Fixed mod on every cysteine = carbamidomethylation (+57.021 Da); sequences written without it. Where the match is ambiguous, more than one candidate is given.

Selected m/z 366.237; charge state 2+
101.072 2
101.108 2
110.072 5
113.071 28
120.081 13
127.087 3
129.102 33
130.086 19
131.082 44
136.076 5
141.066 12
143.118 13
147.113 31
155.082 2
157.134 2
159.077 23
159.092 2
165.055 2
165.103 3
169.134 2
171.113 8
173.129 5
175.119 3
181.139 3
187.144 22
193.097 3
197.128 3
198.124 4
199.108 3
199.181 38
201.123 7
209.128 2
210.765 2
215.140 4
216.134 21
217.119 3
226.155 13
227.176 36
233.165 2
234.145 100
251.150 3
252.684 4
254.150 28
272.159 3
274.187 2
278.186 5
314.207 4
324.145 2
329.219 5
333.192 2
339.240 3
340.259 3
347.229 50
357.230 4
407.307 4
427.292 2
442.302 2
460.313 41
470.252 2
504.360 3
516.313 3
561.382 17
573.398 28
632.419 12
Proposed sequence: ASILLSK [0.85] or ASLLLSK [0.10]
PTMs: none | Matched intensity: 71% | Cleavages seen: 5 of 6 | Measured neutral mass: 730.459 Da
Fragment matches, taking the likeliest candidate:
y1 +K: 147.113
y2 +S: 234.145
y3 +L: 347.229
y4 +L: 460.313
y5 +I: 573.398
b2 +AS: 159.077
b3 +I: 272.159
y1-H2O: 129.102
y1-NH3: 130.086
y2-H2O: 216.134
y2-NH3: 217.119
y3-H2O: 329.219
y4-H2O: 442.302
b2-H2O: 141.066
b3-H2O: 254.150
a2: 131.082
parent-H2O^2: 357.230
internal SI-CO: 173.129
internal IL-CO: 199.181
internal SI: 201.123
internal IL: 227.176
internal SIL: 314.207
internal ILL: 340.259
internal SILL: 427.292
Imm-K: 101.108

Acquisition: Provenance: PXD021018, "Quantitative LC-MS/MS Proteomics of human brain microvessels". The sample material stems from Homo sapiens. Brain microvessel protein solubilised with sodium deoxycholate, FASP digestion with Lys-C and trypsin, C18 desalting; 180 min reversed-phase gradient on UltiMate 3000 nanoLC coupled to Q Exactive HF, positive mode data-dependent acquisition. The sample: material: brain microvessels; extract: tryptic peptides (FASP). Digest: trypsin. Instrument used: Q Exactive HF. Fragmentation used: HCD.